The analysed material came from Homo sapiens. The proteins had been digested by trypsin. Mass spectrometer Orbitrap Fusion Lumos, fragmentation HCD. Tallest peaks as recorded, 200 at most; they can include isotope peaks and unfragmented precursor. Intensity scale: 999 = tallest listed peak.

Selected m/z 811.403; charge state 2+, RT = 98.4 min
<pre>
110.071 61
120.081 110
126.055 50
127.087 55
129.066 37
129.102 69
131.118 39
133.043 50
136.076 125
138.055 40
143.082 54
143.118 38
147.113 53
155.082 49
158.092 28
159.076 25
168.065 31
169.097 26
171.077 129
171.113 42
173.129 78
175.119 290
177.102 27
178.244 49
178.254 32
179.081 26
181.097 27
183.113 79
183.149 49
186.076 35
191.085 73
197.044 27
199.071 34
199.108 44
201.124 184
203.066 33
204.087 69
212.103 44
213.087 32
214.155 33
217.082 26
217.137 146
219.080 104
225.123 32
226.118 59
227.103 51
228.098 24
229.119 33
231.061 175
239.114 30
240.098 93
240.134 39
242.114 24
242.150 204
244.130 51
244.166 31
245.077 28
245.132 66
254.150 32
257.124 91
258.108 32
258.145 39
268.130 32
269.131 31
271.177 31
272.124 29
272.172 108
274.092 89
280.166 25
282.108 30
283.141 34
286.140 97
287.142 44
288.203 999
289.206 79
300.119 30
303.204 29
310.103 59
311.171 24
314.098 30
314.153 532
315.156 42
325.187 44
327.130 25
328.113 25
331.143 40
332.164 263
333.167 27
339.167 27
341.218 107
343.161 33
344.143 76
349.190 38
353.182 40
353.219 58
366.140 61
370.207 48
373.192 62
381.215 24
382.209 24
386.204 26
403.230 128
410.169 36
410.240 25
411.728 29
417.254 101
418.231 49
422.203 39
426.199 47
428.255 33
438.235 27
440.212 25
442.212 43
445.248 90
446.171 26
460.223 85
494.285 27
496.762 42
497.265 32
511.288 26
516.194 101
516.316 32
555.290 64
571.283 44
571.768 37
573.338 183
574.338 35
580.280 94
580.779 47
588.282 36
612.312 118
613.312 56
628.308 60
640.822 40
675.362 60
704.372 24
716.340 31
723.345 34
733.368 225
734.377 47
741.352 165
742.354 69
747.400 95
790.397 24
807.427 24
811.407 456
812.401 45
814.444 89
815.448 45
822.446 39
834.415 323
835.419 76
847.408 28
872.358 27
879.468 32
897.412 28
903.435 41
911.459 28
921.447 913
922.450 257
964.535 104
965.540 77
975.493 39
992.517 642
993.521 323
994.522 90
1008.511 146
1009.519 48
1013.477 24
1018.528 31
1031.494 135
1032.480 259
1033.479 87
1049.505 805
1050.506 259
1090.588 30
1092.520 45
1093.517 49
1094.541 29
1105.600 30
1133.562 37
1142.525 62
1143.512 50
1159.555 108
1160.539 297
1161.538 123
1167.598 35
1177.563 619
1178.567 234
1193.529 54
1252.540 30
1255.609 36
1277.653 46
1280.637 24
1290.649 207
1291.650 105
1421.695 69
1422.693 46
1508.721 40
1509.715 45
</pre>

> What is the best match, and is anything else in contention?
ISMLQQSTC(cam)GLDLR
Probability: 99%

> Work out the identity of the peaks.
133.043,immonium C(cam)
143.118,int(GL-28)
158.092,y1-17
171.113,int(GL)
173.129,a2
175.119,y1
183.113,b2-18
191.085,int(SM-28)
201.124,b2
214.155,int(LQ-28)
217.137,int(ML-28)
219.080,int(SM)
229.119,int(LD)
242.150,int(LQ)
245.132,int(ML)
257.124,int(QQ)
271.177,y2-17
286.140,int(GLD)
287.142,int(GLD)+i
288.203,y2
289.206,y2+i
314.153,b3-18
315.156,b3-18+i
331.143,int(C(cam)GL)
332.164,b3
333.167,b3+i
370.207,int(LQQ)
373.192,int(MLQ)
386.204,y3-17
403.230,y3
417.254,a4
445.248,b4
446.171,int(C(cam)GLD)
460.223,int(SMLQ)
516.316,y4
573.338,y5
574.338,y5+i
580.280,y10-18^2
580.779,y10-18^2+i
716.340,y6-17
733.368,y6
734.377,y6+i
811.407,p^2
834.415,y7
835.419,y7+i
903.435,y8-18
921.447,y8
922.450,y8+i
1031.494,y9-18
1032.480,y9-17
1033.479,y9-17+i
1049.505,y9
1050.506,y9+i
1159.555,y10-18
1160.539,y10-17
1161.538,y10-17+i
1177.563,y10
1178.567,y10+i
1290.649,y11
1291.650,y11+i
1421.695,y12
1422.693,y12+i
1508.721,y13
1509.715,y13+i

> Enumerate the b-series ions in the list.
b2, b3 and b4.